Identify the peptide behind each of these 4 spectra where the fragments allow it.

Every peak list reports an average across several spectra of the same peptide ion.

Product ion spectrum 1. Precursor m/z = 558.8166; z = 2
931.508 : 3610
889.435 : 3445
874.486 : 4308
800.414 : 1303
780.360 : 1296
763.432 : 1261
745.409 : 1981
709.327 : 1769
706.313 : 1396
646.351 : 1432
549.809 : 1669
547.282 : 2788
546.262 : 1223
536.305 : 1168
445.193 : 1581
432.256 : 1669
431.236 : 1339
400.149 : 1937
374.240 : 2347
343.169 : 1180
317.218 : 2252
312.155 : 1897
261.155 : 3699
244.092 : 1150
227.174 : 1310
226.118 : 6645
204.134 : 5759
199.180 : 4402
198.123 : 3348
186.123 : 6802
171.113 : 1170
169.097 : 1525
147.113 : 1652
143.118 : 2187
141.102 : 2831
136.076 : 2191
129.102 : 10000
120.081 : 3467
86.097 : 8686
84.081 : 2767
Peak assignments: 147.113 (y1); 204.134 (y2); 317.218 (y3); 745.409 (y6); 931.508 (y8); 186.123 (b2); 800.414 (b7); 129.102 (y1-H2O); 169.097 (b2-NH3); 549.809 (precursor-H2O++); 84.081 (imm K-NH3); 86.097 (imm L/I)
Best hit: GKSVEE[Carbamidomethyl]ILGK 0.45; or GKSVE[Carbamidomethyl]EILGK 0.45; or GK[Carbamidomethyl]SVEEILGK 0.05
Protein's organism: Escherichia coli

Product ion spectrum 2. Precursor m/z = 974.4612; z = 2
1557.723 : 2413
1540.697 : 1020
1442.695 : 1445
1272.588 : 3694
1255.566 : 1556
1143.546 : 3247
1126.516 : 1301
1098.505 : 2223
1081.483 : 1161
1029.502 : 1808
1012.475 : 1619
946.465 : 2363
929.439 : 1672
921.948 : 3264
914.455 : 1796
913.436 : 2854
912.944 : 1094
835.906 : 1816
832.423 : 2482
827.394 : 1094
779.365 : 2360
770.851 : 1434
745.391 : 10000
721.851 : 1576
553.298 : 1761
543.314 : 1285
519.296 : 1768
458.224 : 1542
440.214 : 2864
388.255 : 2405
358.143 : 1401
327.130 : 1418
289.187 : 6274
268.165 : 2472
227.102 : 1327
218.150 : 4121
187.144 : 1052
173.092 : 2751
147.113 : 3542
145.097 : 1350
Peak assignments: 147.113 (y1); 218.150 (y2); 289.187 (y3); 388.255 (y4); 519.296 (y5); 745.391 (y7); 832.423 (y8); 946.465 (y9); 173.092 (b2); 458.224 (b5); 929.439 (y9-NH3); 268.165 (b3-H2O); 440.214 (b5-H2O); 553.298 (b6-H2O); 145.097 (a2); 227.102 (int PE); 358.143 (int PEM)
Best hit: ATIDGLENM[Carbamidomethyl]NSPEMVAAK 0.85; or ATIDGLE[Carbamidomethyl]NMNSPEMVAAK 0.15
Protein's organism: Escherichia coli
Stretches of unproven order: A1-T2, I3-G5, L6-M9, P12-E13

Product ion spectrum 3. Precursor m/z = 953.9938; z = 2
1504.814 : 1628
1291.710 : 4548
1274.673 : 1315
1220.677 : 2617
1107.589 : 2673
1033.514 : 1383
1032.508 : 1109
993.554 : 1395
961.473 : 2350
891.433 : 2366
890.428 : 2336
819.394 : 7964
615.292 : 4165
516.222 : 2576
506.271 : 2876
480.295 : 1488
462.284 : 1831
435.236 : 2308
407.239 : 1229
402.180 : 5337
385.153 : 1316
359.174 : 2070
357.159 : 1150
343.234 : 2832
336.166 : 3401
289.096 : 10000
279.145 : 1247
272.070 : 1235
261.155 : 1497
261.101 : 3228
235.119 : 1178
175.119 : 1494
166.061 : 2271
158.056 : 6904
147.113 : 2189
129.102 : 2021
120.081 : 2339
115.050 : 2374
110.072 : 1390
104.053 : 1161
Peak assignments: 147.113 (y1); 343.234 (y3); 480.295 (y4); 993.554 (y9); 1107.589 (y10); 1220.677 (y11); 1291.710 (y12); 1504.814 (y14); 129.102 (y1-H2O); 462.284 (y4-H2O); 1274.673 (y12-NH3); 272.070 (b2-H2O); 385.153 (b3-H2O); 104.053 (imm M); 110.072 (imm H)
Best hit: NM[Carboxy]INVALNNGTLQHPVK 0.99
Protein's organism: Escherichia coli
Stretches of unproven order: N1-I3, N4-V5, N9-Q13, P15-V16

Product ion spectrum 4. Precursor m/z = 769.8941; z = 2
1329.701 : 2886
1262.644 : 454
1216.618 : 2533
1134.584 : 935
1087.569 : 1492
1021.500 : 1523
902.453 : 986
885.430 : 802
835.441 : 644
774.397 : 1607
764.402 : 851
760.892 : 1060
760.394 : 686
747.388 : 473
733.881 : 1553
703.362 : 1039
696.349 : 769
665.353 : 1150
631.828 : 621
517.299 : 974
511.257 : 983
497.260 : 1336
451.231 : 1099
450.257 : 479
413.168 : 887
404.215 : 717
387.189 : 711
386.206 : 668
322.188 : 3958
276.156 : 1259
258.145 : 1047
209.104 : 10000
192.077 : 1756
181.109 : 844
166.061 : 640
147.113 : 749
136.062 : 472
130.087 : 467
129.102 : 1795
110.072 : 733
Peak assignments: 147.113 (y1); 276.156 (y2); 404.215 (y3); 517.299 (y4); 703.362 (y6); 774.397 (y7); 902.453 (y8); 209.104 (b2); 322.188 (b3); 451.231 (b4); 129.102 (y1-H2O); 130.087 (y1-NH3); 258.145 (y2-H2O); 386.206 (y3-H2O); 387.189 (y3-NH3); 885.430 (y8-NH3); 181.109 (a2); 760.892 (precursor-H2O++); 110.072 (imm H)
Best hit: AHIEK[Carboxymethyl]QAGELQEK 0.99
Protein's organism: Escherichia coli
Stretches of unproven order: A1-H2, G8-E9

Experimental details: The sample material stems from Escherichia coli. The data were collected using HCD fragmentation.